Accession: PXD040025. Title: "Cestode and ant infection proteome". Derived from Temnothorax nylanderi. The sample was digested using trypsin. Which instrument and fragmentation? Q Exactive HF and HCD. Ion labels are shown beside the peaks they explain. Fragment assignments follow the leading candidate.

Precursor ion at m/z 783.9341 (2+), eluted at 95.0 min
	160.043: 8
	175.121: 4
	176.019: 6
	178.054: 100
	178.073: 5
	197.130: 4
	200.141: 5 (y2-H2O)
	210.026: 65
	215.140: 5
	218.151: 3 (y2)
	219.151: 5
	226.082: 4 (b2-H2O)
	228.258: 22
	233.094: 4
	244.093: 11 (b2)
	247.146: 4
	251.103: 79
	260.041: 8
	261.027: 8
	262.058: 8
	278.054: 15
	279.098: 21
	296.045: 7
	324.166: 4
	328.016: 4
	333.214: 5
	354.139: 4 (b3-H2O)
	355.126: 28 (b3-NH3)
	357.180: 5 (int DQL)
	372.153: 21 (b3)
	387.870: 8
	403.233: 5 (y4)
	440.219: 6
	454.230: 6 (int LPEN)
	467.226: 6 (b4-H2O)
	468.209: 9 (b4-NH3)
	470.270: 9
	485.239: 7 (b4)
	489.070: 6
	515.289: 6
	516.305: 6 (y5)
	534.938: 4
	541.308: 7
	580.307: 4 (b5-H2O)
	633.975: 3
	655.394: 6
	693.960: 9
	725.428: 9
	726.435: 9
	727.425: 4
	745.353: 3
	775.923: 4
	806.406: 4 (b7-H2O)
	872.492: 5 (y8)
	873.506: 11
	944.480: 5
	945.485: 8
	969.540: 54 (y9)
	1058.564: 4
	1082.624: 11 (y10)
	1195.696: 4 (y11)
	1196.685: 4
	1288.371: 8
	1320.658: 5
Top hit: QDQLLPENLLNAAK [probable]
Mods: none
Calculated monoisotopic mass: 1565.8413 Da
Precursor error: +7.9 ppm
Intensity explained: 28%
Bond coverage: 8 of 13
From protein: Coiled-coil domain-containing protein 39 (LOC112467981, A0A6J1RCP1)
Residues: 1086-1099
Residues whose order the peaks leave open: Q1-D2, E7-L9, N11-A12, A13-K14